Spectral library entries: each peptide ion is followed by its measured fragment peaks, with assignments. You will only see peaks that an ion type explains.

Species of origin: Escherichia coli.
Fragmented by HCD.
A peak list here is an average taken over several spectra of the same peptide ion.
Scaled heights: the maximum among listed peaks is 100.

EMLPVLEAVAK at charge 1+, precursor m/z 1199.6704
439.254,100 [PVLE internal] 510.292,93 [PVLEA internal] 826.502,78 [y8] 169.133,74 [PV-CO internal] 388.255,63 [y4] 197.128,60 [PV internal] 883.458,59 [b8] 570.295,48 [b5]
86.097,43 [L/I immonium] 609.362,41 [PVLEAV internal] 261.090,40 [b2] 630.382,40 [y6] 517.297,38 [y5] 218.150,31 [y2] 374.174,31 [b3] 812.419,28 [b7]
683.379,27 [b6] 552.281,27 [b5-H2O] 314.171,24 [LEA internal] 1181.651,20 [prec-H2O] 317.218,20 [y3] 982.523,18 [b9] 243.135,12 [LE internal] 129.102,12 [y1-H2O]
471.227,12 [b4] 147.113,12 [y1] 855.464,11 [a8] 939.585,8 [y9] 542.300,8 [a5] 233.095,8 [a2] 784.425,8 [a7] 665.369,7 [b6-H2O]
655.386,7 [a6] 84.081,7 [K-NH3 immonium] 300.156,6 [EAV internal]
Chance of being right: 0.99

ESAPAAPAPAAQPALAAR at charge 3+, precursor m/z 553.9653
598.368,100 [y6] 175.119,18 [y1] 965.554,16 [y10] 797.464,14 [y8] 299.688,14 [y6++] 438.199,13 [b5-H2O] 509.236,13 [b6-H2O] 501.315,12 [y5]
726.427,12 [y7] 430.278,10 [y4] 199.072,10 [b2-H2O] 483.281,9 [y10++] 868.501,9 [y9] 695.337,9 [b8] 367.162,8 [b4-H2O] 527.247,8 [b6]
709.401,7 [y7-NH3] 317.194,7 [y3] 200.103,6 [AQ internal] 270.109,5 [b3-H2O] 282.182,5 [PAL internal] 1133.645,5 [y12] 581.342,4 [y6-NH3] 677.327,4 [b8-H2O]
158.093,4 [y1-NH3] 246.157,4 [y2] 143.082,3 [AA internal] 353.219,3 [PALA internal]
Chance of being right: 0.99

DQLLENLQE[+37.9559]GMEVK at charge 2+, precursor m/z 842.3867
244.093,100 [b2] 147.113,52 [y1] 129.102,43 [y1-H2O] 130.086,34 [y1-NH3] 246.182,22 [y2] 227.067,15 [b2-NH3] 720.826,15 [y12++] 833.378,15 [prec-H2O++]
776.360,14 [y13-NH3++] 1327.591,13 [y11] 1309.565,13 [b11] 1196.502,11 [y10-H2O] 1068.435,11 [y9-NH3] 711.820,11 [y12-H2O++] 784.870,11 [y13++] 775.867,11 [y13-H2O++]
1178.498,11 [b10] 102.055,11 [E immonium] 543.235,10 [y9++] 216.098,10 [a2] 563.289,9 [y5] 664.294,9 [y11++] 1214.519,9 [y10] 357.215,9 [y3-H2O]
101.071,9 [Q immonium] 721.337,8 [y12++ iso1] 1085.470,8 [y9] 226.083,8 [b2-H2O] 104.053,8 [M immonium] 1440.687,7 [y12] 318.113,7 [GME internal] 534.723,7 [y9-NH3++]
534.231,7 [y9-H2O++] 1438.604,6 [b12]
Chance of being right: 0.99